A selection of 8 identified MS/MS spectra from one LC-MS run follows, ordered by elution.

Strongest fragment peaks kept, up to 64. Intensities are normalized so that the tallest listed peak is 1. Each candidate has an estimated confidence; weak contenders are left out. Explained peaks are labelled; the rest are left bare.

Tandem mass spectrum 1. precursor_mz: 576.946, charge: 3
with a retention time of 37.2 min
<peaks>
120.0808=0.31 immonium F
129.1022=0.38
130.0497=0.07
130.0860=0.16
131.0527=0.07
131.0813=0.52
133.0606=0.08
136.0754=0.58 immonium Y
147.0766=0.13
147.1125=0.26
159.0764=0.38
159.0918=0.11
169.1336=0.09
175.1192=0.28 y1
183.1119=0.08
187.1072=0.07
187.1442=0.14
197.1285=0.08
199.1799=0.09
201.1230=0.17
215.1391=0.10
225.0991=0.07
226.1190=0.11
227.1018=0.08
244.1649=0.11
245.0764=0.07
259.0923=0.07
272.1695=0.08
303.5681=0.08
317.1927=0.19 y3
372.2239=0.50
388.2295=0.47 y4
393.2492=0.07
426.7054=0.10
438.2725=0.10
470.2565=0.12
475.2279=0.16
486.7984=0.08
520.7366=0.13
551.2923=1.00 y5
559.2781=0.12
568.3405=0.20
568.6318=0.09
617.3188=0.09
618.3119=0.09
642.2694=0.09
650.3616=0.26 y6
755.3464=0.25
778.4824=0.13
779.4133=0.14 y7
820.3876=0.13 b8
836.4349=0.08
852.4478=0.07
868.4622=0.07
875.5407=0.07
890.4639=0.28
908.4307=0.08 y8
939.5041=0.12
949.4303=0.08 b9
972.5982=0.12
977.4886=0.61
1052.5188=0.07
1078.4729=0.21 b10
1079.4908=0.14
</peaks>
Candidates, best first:
1. FGKVDASDEEVYAAAR at M+1 [highly likely, 90%]
Matched intensity: 33%
From protein: Mitochondrial potassium channel ATP-binding subunit (ABCB8, G3MYQ9)
Position in protein: 666-681
Species: Bos taurus

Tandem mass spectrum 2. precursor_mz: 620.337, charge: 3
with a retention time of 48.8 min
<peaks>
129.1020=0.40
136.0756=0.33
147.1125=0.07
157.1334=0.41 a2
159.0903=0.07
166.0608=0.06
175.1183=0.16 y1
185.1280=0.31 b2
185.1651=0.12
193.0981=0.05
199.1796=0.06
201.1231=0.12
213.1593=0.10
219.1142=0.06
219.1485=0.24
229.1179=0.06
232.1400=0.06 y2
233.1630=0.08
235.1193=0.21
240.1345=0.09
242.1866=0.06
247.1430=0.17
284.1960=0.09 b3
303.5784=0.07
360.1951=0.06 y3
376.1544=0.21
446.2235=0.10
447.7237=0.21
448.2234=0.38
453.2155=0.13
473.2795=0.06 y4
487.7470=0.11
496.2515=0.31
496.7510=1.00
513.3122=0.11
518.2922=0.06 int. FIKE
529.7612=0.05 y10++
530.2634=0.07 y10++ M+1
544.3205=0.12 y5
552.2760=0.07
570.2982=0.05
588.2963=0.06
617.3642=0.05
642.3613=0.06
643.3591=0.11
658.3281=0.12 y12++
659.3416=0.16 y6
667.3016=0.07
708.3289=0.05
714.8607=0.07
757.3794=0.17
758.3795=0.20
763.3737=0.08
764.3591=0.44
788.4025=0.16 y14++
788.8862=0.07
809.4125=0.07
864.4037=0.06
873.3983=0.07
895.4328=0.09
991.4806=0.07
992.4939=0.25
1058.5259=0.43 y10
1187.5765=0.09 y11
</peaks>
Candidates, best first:
1. ALVFIKEPSSQDALQGR [almost certain, 99%]
Matched intensity: 25%
From protein: Inactive tyrosine-protein kinase 7 (PTK7, A0AAA9SE56)
Position in protein: 37-53
Species: Bos taurus
Cleavage: one end was not made by the enzyme

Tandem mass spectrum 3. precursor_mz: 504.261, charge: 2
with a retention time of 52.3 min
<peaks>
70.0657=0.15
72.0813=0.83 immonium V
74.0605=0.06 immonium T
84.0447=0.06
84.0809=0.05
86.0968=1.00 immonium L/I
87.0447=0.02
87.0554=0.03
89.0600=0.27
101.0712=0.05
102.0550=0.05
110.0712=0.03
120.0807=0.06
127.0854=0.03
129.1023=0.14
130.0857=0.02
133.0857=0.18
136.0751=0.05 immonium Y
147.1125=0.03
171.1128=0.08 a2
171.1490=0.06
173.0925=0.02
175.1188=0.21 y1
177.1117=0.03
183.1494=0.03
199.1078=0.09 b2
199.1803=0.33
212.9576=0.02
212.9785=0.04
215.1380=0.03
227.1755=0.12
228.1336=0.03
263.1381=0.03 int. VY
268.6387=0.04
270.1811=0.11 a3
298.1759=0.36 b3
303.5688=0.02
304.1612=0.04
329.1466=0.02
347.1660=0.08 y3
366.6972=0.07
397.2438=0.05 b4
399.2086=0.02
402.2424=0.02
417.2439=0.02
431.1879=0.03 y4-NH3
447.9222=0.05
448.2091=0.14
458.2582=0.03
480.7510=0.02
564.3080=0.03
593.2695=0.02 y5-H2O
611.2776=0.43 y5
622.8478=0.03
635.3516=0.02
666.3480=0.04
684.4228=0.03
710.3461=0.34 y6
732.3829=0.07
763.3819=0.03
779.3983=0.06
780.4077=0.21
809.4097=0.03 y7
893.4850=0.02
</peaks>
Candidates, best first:
1. [Formyl]-GIVVYTGDR [highly likely, 90%]
Matched intensity: 57%
From protein: Sodium/potassium-transporting ATPase subunit alpha-1 (ATP1A1, Q08DA1)
Position in protein: 254-262
Species: Bos taurus

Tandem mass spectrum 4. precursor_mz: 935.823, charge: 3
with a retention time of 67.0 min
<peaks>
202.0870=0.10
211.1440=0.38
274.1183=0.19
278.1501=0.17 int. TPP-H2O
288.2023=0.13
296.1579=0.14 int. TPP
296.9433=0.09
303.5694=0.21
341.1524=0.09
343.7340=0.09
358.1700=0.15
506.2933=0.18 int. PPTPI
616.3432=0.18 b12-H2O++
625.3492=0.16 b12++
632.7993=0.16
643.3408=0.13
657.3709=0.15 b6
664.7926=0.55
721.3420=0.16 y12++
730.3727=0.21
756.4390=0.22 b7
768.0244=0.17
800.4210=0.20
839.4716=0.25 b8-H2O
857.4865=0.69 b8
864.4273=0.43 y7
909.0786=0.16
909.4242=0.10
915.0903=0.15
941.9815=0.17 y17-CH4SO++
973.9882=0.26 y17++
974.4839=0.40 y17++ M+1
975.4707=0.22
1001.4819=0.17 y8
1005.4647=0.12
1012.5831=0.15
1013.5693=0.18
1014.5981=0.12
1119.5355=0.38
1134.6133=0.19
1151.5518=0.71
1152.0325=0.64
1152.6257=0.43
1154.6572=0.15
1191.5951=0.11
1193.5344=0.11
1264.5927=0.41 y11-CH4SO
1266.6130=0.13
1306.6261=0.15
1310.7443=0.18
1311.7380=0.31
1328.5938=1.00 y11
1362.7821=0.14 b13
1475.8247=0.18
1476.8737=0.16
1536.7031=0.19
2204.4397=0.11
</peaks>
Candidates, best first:
1. KAGWTIVTPPTPIIPDDHPLWM[Oxidation]SSK at M+2 [highly likely, 85%]
Matched intensity: 39%

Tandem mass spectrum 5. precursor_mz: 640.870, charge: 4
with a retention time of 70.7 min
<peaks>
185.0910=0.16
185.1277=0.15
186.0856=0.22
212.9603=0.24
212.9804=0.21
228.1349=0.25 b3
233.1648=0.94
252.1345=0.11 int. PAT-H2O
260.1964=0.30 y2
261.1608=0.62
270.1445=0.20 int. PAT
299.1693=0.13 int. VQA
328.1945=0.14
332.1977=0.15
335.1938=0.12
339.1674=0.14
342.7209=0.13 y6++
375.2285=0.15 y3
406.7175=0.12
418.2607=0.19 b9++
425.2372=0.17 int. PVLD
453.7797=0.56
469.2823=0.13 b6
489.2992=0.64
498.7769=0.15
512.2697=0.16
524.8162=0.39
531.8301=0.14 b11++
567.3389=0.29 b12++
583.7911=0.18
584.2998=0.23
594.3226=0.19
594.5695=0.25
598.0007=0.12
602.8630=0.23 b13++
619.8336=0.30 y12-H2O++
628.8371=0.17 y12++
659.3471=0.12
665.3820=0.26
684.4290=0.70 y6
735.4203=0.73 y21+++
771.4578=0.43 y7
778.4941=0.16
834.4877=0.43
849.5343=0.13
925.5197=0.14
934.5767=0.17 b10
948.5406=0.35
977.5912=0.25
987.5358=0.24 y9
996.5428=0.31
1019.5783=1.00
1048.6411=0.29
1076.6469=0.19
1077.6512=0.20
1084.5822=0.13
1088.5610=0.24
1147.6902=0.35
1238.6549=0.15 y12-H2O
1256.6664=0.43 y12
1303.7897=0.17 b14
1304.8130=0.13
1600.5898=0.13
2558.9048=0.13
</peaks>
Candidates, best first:
1. GVAGALRPLVQAAVPATSESPVLDLK at M+1 [almost certain, 99%]
Matched intensity: 35%
From protein: Cytochrome b-c1 complex subunit Rieske, mitochondrial (UQCRFS1, P13272)
Position in protein: 21-46
Species: Bos taurus

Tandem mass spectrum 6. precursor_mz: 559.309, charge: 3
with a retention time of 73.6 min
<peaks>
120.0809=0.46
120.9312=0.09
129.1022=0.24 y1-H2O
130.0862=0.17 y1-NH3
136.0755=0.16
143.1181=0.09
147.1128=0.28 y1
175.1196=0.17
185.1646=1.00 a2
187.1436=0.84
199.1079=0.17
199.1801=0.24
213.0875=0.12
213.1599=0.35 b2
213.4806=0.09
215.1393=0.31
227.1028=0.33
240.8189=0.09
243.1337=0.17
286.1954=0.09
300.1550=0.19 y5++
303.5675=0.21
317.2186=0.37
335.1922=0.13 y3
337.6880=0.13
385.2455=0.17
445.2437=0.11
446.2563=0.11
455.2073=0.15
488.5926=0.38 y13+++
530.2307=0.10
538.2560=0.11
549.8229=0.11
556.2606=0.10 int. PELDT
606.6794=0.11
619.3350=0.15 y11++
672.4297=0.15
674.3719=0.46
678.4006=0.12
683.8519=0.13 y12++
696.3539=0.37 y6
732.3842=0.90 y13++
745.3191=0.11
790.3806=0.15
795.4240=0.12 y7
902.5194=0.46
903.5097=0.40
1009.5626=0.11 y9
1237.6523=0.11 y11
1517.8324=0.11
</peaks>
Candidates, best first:
1. LVPELDTIVPLESTK with a sodium ion in place of a proton (+21.982 Da); the site is not settled [highly likely, 90%]
From protein: Propionyl-CoA carboxylase beta chain, mitochondrial (PCCB, Q2TBR0)
Position in protein: 298-312
Species: Bos taurus

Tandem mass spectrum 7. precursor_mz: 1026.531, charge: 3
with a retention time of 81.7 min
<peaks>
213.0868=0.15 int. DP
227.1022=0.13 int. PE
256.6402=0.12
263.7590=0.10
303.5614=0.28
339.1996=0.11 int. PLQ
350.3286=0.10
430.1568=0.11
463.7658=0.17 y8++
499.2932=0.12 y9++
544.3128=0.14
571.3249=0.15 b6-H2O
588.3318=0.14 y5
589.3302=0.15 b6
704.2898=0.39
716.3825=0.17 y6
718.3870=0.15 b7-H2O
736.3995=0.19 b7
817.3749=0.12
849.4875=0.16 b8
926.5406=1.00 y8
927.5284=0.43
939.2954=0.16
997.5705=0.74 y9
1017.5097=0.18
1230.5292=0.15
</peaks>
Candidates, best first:
1. IFGSLAFLPESFAGDPDSNIAPLQAEQLK at M+2 [highly likely, 90%]
Matched intensity: 61%
From protein: Receptor protein-tyrosine kinase (ERBB2, A0AAA9SBR4)
Position in protein: 370-398
Species: Bos taurus

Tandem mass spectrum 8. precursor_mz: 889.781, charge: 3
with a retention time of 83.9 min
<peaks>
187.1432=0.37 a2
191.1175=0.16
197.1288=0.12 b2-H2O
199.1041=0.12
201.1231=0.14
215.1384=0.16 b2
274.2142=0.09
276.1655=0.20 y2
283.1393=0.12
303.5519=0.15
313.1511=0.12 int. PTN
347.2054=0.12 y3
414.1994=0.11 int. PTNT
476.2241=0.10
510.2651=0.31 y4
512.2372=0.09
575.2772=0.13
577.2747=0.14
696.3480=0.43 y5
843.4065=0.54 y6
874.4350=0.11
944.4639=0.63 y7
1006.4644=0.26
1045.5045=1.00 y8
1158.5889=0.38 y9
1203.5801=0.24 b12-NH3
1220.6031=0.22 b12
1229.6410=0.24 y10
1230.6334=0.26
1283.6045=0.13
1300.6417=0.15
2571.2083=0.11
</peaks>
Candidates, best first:
1. TLPTNTLM[Oxidation]GFGAFAALTTFWYATR [highly likely, 90%]
Matched intensity: 70%
From protein: Long-chain-fatty-acid--CoA ligase (ACSL1, A0AAA9TPD6)
Position in protein: 95-118
Species: Bos taurus

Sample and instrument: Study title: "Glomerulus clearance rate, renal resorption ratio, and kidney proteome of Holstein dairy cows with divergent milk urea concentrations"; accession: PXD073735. Derived from Bos taurus. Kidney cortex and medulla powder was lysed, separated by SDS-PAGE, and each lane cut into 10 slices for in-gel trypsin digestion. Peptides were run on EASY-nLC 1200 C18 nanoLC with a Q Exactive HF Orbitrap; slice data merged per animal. Sample conditions: strain: German Holstein; material: kidney cortex and medulla; medium: total mixed ration, 15% crude protein. Proteolytic enzyme: trypsin. Acquisition instrument: Q Exactive HF.